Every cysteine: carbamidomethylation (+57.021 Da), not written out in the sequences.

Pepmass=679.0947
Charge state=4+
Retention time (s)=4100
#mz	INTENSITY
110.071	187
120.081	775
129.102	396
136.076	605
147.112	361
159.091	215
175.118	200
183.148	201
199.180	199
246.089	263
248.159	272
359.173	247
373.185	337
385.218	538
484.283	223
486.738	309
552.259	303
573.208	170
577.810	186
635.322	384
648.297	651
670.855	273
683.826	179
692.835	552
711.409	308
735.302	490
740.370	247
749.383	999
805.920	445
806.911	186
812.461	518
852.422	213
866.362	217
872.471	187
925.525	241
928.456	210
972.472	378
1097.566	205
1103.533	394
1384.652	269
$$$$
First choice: FKDEQPLNMILDDGGDLTNLVHTK, 99%
PTMs: none
Calculated mass: 2712.3429 Da
Mass error: +2.5 ppm
Intensity explained: 75%
Backbone bonds with an ion: 16 of 23
Cleavage: one end was not made by the enzyme
Stretches of unproven order: F1-E4, G14-L17, N19-L20
Matched peaks:
H immonium	110.071
F immonium	120.081
y1-H2O	129.102
y1	147.112
int. NM	246.089
y2	248.159
int. LNM	359.173
b6++	373.185
y3	385.218
y4	484.283
b8++	486.738
b9++	552.259
y11++	577.810
y12++	635.322
b5	648.297
y13-H2O++	683.826
y13++	692.835
y6	711.409
y14-H2O++	740.370
y14++	749.383
y15++	805.920
y7	812.461
y17++	928.456
b8	972.472
y20++	1097.566
b9	1103.533
y13	1384.652

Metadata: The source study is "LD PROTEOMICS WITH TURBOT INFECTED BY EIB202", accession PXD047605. Taxonomy: Scophthalmus maximus. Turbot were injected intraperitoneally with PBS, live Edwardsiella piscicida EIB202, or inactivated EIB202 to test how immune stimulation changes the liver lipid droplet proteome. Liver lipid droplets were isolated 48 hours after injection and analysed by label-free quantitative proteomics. Sample conditions: material: liver lipid droplets; time: 48 hours post-injection; treatment: PBS injection (control). Digestion enzyme: trypsin. Instrument: Q Exactive HF; fragmentation: HCD.